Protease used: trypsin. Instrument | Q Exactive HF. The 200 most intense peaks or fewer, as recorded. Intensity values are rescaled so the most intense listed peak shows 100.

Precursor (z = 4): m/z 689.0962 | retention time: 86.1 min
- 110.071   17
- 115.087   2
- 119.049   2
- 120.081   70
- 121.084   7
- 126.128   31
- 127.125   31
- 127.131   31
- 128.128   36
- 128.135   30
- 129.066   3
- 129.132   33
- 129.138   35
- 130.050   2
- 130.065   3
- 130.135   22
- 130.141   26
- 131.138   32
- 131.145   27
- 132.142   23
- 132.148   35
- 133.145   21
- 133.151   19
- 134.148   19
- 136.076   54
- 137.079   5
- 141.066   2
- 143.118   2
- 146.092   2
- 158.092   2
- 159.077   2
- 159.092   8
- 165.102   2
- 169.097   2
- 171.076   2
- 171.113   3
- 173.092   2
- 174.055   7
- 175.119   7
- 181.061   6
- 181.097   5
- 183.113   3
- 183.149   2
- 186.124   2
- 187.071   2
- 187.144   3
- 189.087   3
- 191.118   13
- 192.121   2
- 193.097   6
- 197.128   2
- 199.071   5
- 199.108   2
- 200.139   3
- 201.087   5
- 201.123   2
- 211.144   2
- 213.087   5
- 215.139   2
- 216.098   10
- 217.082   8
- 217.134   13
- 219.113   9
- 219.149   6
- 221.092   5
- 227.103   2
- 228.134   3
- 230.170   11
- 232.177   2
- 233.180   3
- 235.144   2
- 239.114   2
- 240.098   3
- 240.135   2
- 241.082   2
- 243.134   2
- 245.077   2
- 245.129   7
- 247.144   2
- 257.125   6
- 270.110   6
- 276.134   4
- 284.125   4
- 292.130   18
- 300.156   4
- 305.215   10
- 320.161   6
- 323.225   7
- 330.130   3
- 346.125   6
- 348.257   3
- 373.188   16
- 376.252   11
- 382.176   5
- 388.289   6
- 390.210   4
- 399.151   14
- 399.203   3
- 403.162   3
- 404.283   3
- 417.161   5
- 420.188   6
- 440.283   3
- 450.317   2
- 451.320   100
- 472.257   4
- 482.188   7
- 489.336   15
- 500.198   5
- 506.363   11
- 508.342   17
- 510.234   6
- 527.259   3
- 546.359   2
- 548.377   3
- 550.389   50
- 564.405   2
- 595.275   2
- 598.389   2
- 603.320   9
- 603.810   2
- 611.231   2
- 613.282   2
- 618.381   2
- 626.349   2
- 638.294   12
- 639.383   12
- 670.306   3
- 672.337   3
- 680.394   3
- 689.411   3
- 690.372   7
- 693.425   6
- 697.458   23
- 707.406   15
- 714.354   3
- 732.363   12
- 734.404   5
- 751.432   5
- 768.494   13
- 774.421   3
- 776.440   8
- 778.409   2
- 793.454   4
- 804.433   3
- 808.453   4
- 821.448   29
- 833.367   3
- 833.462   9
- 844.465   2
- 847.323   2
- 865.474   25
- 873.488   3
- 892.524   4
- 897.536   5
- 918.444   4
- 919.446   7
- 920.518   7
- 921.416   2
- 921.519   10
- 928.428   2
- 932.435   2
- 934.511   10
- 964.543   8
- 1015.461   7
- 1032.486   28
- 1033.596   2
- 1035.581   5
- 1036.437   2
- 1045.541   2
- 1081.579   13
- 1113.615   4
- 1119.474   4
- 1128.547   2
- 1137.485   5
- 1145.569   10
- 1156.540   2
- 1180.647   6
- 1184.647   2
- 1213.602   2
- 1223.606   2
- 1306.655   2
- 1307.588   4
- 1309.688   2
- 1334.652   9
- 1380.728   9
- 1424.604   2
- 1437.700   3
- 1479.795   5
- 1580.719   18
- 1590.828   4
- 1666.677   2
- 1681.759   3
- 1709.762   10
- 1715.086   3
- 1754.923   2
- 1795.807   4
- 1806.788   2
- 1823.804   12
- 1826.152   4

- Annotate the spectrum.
  imm F (120.081), imm F isotope (121.084), tag reporter (126.128), tag reporter (127.125), tag reporter (127.131), tag reporter (128.128), tag reporter (128.135), tag reporter (129.132), tag reporter (129.138), tag reporter (130.135), tag reporter (130.141), tag reporter (131.138), tag reporter (131.145), tag reporter (132.142), tag reporter (132.148), tag reporter (133.145), tag reporter (133.151), tag reporter (134.148), imm Y (136.076), imm Y isotope (137.079), a2+ (191.118), a2+ isotope (192.121), b2+ (219.113), internal-PDA (284.125), cleaved tag (305.215), internal-GYV (320.161), internal-EEA (330.130), internal-SEE (346.125), b3+ (382.176), internal-PDAD (399.151), internal-ASEE (417.161), internal-YQQ (420.188), y1+ (451.320), internal-PDADT (500.198), b4+ (510.234), y2+ (550.389), internal-PDADTI (613.282), b5+ (638.294), y3+ (697.458), y4+ (768.494), y5+ (897.536), b8+ (921.416), b9+ (1036.437), y7+ (1113.615), b10-H2O+ (1119.474), b10+ (1137.485), y8+ (1184.647), b12+ (1307.588)

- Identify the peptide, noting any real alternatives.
  AFYQQPDADTIGYVASEEAFVK(tmtpro)
P(correct): 99%

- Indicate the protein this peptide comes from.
  Clathrin light chain B (Cltb, P08082), residues 160 to 181.

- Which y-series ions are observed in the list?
  y1, y2, y3, y4, y5, y7 and y8.

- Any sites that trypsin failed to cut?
  Zero.